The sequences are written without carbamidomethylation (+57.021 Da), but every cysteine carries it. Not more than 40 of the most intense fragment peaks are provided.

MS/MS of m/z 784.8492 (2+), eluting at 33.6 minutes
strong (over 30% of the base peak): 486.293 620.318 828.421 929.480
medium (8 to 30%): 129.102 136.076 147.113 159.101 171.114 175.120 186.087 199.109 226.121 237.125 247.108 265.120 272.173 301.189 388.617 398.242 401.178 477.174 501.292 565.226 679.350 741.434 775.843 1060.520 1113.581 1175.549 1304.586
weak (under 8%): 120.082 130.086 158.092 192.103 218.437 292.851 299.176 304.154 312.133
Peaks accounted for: 136.076 imm(Y), 158.092 y1-17, 171.114 int(TP-28), 175.120 y1, 199.109 int(TP), 237.125 a2, 247.108 b2-18, 265.120 b2, 272.173 y2, 775.843 precursor-18(2+), 828.421 y7, 929.480 y8, 1060.520 y9, 1175.549 y10, 1304.586 y11
Proposed peptides:
#1 YTEDMTPTEQTPR - very high
Monoisotopic mass: 1567.6824 Da
Error: +0.9 ppm
Share of listed intensity explained: 48%
Protein match: Prickle-like protein 2 (Prickle2, Q80Y24)
Protein positions: 530-542
Observed mass: 1567.684 Da
Residues whose order the peaks leave open: Y1-T2, P7-T11

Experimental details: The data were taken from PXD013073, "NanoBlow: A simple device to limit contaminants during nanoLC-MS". Source organism: Mus musculus. The sample: material: brain tryptic digest; dose: 100 ng peptide injected. Proteins were digested with trypsin. Tandem mass spectra were obtained on Q Exactive by means of HCD fragmentation.